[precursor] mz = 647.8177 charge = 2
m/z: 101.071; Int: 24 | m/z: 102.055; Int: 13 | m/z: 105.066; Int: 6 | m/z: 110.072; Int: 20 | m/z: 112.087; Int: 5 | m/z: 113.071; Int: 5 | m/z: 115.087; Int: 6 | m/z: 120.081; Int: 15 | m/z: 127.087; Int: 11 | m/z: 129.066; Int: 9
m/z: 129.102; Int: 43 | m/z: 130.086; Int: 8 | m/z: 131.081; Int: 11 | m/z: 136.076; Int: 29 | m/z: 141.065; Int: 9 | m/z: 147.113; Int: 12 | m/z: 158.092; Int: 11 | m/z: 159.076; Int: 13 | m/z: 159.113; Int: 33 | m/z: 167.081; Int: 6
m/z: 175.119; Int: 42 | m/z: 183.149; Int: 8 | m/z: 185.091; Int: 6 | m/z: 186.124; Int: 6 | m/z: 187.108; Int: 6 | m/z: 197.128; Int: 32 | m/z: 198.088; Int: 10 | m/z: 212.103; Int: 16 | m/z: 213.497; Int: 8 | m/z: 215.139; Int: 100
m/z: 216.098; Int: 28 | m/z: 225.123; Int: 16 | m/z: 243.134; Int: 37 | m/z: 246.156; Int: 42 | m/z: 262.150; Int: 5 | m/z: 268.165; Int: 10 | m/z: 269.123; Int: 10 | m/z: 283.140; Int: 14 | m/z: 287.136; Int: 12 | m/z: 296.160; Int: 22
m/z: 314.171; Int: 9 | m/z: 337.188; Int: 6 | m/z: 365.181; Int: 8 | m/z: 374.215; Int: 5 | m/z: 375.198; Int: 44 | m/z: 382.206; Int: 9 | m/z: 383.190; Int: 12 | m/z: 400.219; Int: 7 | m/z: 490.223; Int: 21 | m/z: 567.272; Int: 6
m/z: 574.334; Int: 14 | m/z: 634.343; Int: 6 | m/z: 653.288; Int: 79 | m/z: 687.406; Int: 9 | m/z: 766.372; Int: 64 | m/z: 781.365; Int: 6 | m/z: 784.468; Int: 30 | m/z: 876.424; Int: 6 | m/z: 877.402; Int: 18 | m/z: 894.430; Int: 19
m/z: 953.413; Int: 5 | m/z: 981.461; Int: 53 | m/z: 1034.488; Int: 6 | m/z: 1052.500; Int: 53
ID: ELASQIYDEAR
Match confidence: 99%
Calculated monoisotopic mass: 1293.6201 Da; Error: +0.6 ppm; Intensity explained: 68%; Protein: RNA helicase (DPMN_135998, A0A9D4JDD9); Protein's organism: Dreissena polymorpha; Stretches of unproven order: E1-L2
Annotation: 101.071 = imm. Q, 102.055 = a(1), 112.087 = imm. R-NH3, 131.081 = internal AS-CO, 136.076 = imm. Y, 141.065 = internal AS-H2O, 158.092 = y(1)-NH3, 159.076 = internal AS, 175.119 = y(1), 198.088 = internal SQ-H2O, 215.139 = a(2), 216.098 = internal SQ, 225.123 = b(2)-H2O, 243.134 = b(2), 246.156 = y(2), 269.123 = internal ASQ-H2O, 287.136 = internal ASQ, 296.160 = b(3)-H2O, 314.171 = b(3), 375.198 = y(3), 383.190 = b(4)-H2O, 400.219 = internal LASQ, 490.223 = y(4), 653.288 = y(5), 766.372 = y(6), 876.424 = y(7)-H2O, 877.402 = y(7)-NH3, 894.430 = y(7), 981.461 = y(8), 1034.488 = y(9)-H2O, 1052.500 = y(9)

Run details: Sample origin: Dreissena polymorpha. Proteins were proteolysed with trypsin. The mass spectrometer used for acquisition was Q Exactive HF.